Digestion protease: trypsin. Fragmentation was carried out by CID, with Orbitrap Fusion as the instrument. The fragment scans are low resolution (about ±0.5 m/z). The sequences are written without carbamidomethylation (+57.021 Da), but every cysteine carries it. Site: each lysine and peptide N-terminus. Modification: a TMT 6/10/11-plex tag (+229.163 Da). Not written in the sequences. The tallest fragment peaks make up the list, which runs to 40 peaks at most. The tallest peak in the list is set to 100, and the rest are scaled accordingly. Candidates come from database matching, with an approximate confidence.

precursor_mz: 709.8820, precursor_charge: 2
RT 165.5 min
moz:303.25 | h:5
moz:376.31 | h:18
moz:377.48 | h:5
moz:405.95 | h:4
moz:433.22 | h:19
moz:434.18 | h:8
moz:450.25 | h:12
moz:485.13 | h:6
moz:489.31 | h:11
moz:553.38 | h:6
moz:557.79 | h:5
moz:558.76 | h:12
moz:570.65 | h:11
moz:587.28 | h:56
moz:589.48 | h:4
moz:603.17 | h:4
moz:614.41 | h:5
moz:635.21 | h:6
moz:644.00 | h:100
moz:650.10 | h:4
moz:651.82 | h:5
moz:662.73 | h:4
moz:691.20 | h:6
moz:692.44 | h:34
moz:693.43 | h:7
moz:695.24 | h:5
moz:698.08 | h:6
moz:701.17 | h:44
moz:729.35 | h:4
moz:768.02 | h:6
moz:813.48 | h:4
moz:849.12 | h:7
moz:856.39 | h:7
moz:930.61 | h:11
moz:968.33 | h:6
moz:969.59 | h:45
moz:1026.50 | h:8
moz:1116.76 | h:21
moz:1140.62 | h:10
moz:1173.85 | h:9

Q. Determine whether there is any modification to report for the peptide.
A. Nope.

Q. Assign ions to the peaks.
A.
mz,ion
303.25,y3
433.22,y4-NH3
450.25,y4 or a2
701.17,prec-H2O^2+
856.39,b6
969.59,b7
1116.76,b8
1173.85,b9

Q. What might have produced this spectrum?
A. FTSYAGLFGLN
How sure: 99%

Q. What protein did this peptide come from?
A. YjjI family glycine radical enzyme (PAPYR_3993, A0ABQ8UL40), residues 358 to 368.